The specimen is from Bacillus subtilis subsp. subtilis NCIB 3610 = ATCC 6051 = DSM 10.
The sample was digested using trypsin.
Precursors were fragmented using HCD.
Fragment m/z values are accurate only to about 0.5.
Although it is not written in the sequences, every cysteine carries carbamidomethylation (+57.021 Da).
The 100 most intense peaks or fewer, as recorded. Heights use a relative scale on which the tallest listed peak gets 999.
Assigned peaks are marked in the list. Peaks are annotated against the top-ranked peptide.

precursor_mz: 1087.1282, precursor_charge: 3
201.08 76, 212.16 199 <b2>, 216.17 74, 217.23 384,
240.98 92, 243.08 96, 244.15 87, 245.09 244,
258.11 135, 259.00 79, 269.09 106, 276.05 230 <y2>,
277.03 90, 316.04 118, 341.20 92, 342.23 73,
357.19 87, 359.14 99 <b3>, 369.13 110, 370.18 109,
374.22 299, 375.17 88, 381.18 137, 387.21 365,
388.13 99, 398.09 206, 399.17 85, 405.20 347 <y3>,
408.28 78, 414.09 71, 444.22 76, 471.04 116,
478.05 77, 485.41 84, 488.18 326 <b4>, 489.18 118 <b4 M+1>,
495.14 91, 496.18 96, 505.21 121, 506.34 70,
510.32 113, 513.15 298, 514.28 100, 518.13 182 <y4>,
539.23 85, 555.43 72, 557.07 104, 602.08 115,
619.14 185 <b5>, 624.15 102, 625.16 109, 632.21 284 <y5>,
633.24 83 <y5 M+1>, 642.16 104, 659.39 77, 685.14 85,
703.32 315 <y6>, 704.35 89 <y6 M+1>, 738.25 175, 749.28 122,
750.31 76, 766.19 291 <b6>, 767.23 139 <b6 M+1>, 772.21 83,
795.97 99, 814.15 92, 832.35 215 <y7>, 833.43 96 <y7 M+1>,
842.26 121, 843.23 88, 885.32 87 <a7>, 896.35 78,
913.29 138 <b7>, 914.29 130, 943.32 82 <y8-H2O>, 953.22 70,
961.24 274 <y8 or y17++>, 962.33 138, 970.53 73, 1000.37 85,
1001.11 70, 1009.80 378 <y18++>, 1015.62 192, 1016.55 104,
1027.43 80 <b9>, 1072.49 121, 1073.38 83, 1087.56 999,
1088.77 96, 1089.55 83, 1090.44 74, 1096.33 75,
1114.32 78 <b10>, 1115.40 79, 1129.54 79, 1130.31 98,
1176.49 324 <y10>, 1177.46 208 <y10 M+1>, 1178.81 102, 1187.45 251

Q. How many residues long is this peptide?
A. It contains 29 residues.

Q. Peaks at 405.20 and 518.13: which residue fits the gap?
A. Peak-to-peak difference 112.93; matches leucine or isoleucine (L/I), residue mass 113.08.

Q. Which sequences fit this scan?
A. NPFEMFFGGSQPNGEDEAESQEEANIEEK 0.99

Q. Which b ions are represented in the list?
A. b2, b3, b4, b5, b6, b7, b9 and b10.

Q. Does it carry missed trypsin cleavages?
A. Missed sites: 0.

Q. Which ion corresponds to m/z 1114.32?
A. The annotation at m/z 1114.32 is b10, which stands for the first 10 residues (NPFEMFFGGS), charge 1+.

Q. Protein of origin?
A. ATP-dependent protease ATPase subunit ClpY (clpY, P39778), residues 149 to 177.